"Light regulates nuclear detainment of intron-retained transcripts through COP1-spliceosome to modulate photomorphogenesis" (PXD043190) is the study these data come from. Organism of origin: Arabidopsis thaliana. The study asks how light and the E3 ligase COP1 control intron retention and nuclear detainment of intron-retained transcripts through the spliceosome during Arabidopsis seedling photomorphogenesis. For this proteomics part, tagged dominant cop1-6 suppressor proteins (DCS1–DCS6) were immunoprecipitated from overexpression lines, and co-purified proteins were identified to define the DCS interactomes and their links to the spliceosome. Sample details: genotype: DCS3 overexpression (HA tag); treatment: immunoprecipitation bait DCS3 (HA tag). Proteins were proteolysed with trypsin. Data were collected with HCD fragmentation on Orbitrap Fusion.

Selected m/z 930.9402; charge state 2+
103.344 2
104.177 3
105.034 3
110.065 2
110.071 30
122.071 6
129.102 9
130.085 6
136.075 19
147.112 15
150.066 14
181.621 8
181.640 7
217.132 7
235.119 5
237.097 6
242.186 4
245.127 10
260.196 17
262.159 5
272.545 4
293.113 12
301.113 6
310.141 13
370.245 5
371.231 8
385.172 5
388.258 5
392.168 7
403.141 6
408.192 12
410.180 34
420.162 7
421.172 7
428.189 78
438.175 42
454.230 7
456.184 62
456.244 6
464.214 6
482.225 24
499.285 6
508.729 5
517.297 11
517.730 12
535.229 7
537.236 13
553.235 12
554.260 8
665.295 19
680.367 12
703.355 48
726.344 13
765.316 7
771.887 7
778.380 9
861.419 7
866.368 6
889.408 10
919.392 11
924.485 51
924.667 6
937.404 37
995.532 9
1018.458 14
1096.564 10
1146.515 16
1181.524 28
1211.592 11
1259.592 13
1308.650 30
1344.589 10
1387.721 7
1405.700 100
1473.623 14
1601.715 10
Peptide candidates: {"GSSSHPPDTAPFYEQIK": "almost certain, 99%"}
Modifications: none
Calculated monoisotopic mass: 1859.8690 Da
Bonds covered: 13 of 16
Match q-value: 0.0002
Fragment annotation: 110.071: imm(H) | 129.102: y1-H2O | 130.085: y1-NH3 | 136.075: imm(Y) | 147.112: y1 | 217.132: internal-PF-CO | 235.119: internal-HP | 242.186: y2-H2O | 245.127: internal-PF | 260.196: y2 | 293.113: internal-YE | 301.113: b4-H2O | 310.141: internal-PPD | 370.245: y3-H2O | 371.231: y3-NH3 | 385.172: internal-PDTA | 388.258: y3 | 408.192: internal-PFY | 421.172: internal-YEQ | 428.189: a5 | 438.175: b5-H2O | 456.184: b5 | 482.225: internal-PPDTA | 499.285: y4-H2O | 508.729: b11-H2O 2+ | 517.297: y4 | 517.730: b11 2+ | 535.229: b6-H2O | 537.236: internal-PFYE | 553.235: b6 | 665.295: internal-PFYEQ | 680.367: y5 | 703.355: y12 2+ | 765.316: b8 | 771.887: y13 2+ | 778.380: internal-PFYEQI | 866.368: b9 | 919.392: b10-H2O | 924.485: y7 | 937.404: b10 | 995.532: y8 | 1096.564: y9 | 1181.524: b12 | 1211.592: y10 | 1308.650: y11 | 1344.589: b13 | 1405.700: y12 | 1473.623: b14 | 1601.715: b15